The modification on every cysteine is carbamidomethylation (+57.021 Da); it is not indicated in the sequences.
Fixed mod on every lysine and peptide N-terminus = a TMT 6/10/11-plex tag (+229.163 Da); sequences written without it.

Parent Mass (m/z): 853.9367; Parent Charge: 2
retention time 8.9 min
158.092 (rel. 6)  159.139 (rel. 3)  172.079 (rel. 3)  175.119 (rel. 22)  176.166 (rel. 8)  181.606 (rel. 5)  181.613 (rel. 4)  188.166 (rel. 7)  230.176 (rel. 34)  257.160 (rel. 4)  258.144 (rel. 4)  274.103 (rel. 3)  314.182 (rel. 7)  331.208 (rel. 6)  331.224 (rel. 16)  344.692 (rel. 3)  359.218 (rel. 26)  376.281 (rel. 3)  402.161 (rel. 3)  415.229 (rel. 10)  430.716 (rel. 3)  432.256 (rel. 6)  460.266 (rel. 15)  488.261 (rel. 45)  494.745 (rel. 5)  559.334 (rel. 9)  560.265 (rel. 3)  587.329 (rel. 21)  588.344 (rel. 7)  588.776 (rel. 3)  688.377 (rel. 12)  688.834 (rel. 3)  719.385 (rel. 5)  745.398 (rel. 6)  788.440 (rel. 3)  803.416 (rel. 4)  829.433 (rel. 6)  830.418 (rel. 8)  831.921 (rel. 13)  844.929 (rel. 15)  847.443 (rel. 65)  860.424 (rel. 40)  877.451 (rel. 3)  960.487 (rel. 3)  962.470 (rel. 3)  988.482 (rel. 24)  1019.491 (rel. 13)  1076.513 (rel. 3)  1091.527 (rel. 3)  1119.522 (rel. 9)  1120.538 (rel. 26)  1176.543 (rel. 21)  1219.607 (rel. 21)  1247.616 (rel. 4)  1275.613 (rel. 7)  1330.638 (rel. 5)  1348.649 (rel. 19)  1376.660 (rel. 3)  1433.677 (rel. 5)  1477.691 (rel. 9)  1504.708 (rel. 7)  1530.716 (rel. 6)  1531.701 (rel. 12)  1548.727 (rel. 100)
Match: EEVTGDQMGVTGVR
Reliability: 99%
PTMs: only the fixed ones | Matched intensity: 68% | Protein: Thioredoxin reductase (trxB, P0A9P5) | Residues: 209-222 | Taxon: Escherichia coli | Precursor neutral mass: 1705.859 Da
Fragment annotation:
158.092 (rel. 6)[y1-NH3]  159.139 (rel. 3)[n/a]  172.079 (rel. 3)[n/a]  175.119 (rel. 22)[y1]  176.166 (rel. 8)[n/a]  181.606 (rel. 5)[n/a]  181.613 (rel. 4)[n/a]  188.166 (rel. 7)[n/a]  230.176 (rel. 34)[n/a]  257.160 (rel. 4)[y2-NH3]  258.144 (rel. 4)[int(VTG)]  274.103 (rel. 3)[int(TGD)]  314.182 (rel. 7)[y3-NH3]  331.208 (rel. 6)[y3]  331.224 (rel. 16)[a1]  344.692 (rel. 3)[n/a]  359.218 (rel. 26)[b1]  376.281 (rel. 3)[n/a]  402.161 (rel. 3)[int(TGDQ)]  415.229 (rel. 10)[y4-NH3]  430.716 (rel. 3)[n/a]  432.256 (rel. 6)[y4]  460.266 (rel. 15)[a2]  488.261 (rel. 45)[b2]  494.745 (rel. 5)[n/a]  559.334 (rel. 9)[a3]  560.265 (rel. 3)[n/a]  587.329 (rel. 21)[b3]  588.344 (rel. 7)[y6]  588.776 (rel. 3)[n/a]  688.377 (rel. 12)[b4]  688.834 (rel. 3)[n/a]  719.385 (rel. 5)[y7]  745.398 (rel. 6)[b5]  788.440 (rel. 3)[n/a]  803.416 (rel. 4)[n/a]  829.433 (rel. 6)[y8-H2O]  830.418 (rel. 8)[y8-NH3]  831.921 (rel. 13)[n/a]  844.929 (rel. 15)[prec-H2O²⁺]  847.443 (rel. 65)[y8]  860.424 (rel. 40)[b6]  877.451 (rel. 3)[n/a]  960.487 (rel. 3)[a7]  962.470 (rel. 3)[y9]  988.482 (rel. 24)[b7]  1019.491 (rel. 13)[y10]  1076.513 (rel. 3)[n/a]  1091.527 (rel. 3)[a8]  1119.522 (rel. 9)[b8]  1120.538 (rel. 26)[y11]  1176.543 (rel. 21)[b9]  1219.607 (rel. 21)[y12]  1247.616 (rel. 4)[a10]  1275.613 (rel. 7)[b10]  1330.638 (rel. 5)[y13-H2O]  1348.649 (rel. 19)[y13]  1376.660 (rel. 3)[b11]  1433.677 (rel. 5)[b12]  1477.691 (rel. 9)[n/a]  1504.708 (rel. 7)[n/a]  1530.716 (rel. 6)[n/a]  1531.701 (rel. 12)[n/a]  1548.727 (rel. 100)[n/a]

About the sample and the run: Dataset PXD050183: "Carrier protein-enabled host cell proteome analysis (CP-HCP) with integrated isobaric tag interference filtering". The biological source of the sample is Escherichia coli. Recorded for this sample: strain: DH5-alpha; material: cell lysate digest; medium: LB broth. Cleaved with trypsin. Acquisition details: instrument Orbitrap Fusion, fragmentation HCD.